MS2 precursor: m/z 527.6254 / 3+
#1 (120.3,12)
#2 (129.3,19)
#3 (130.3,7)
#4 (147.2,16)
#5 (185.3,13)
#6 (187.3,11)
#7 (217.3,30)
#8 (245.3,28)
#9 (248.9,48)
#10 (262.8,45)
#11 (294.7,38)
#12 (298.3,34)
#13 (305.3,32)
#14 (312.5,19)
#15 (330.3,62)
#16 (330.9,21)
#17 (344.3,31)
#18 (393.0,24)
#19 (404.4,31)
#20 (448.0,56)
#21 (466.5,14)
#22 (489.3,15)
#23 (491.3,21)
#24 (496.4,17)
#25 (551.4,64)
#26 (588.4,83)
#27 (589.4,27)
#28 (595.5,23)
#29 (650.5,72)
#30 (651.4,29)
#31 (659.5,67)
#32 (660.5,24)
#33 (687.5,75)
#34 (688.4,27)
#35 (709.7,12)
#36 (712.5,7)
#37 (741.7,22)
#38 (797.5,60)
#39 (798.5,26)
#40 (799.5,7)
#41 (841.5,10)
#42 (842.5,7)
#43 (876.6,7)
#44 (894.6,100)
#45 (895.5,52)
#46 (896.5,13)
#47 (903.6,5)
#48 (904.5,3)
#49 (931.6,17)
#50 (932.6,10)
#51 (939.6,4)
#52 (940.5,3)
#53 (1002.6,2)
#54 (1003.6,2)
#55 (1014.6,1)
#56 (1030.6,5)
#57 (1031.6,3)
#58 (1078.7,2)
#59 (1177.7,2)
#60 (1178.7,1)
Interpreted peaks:
147.2 y(1) +K
305.3 y(3) +GT
404.4 y(4) +V
551.4 y(5) +F
650.5 y(6) +V
797.5 y(7) +F
894.6 y(8) +P
448.0 y(8)++
741.7 y(13)++
588.4 b(5)
294.7 b(5)++
687.5 b(6) +V
344.3 b(6)++
393.0 b(7)++ +P
931.6 b(8) +F
466.5 b(8)++
1030.6 b(9) +V
1177.7 b(10) +F
129.3 y(1)-H2O
876.6 y(8)-H2O
903.6 a(8)
120.3 immonium F
651.4 y(6) M+1
688.4 b(6) M+1
798.5 y(7) M+1
895.5 y(8) M+1
932.6 b(8) M+1
1031.6 b(9) M+1
1178.7 b(10) M+1
Peptide matches:
* VQRGM(ox)VPFVFVGTK (prob. 0.99)
Explained intensity: 62%
Cleavages seen: 9 of 13
From protein: Isoform 1 of Fragile X messenger ribonucleoprotein 1 (FMR1, Q06787-2)
Taxon: Homo sapiens
Measured neutral mass: 1579.854 Da

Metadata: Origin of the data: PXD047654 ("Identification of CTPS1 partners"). Sample species: Homo sapiens. The study asks which proteins associate with the CTP synthetase CTPS1. GFP-tagged CTPS1 or GFP alone was stably expressed in CTPS1-knockout HEK293T cells and pulled down with anti-GFP beads for interactor identification by LC-MS/MS, with four independent samples per bait. The sample: strain: HEK293T; material: cells; extract: GFP-Trap immunoprecipitate, on-bead tryptic digest. The digesting enzyme was trypsin. Mass spectrometer Orbitrap Fusion, fragmentation HCD. Fragment tolerance: 0.5 m/z.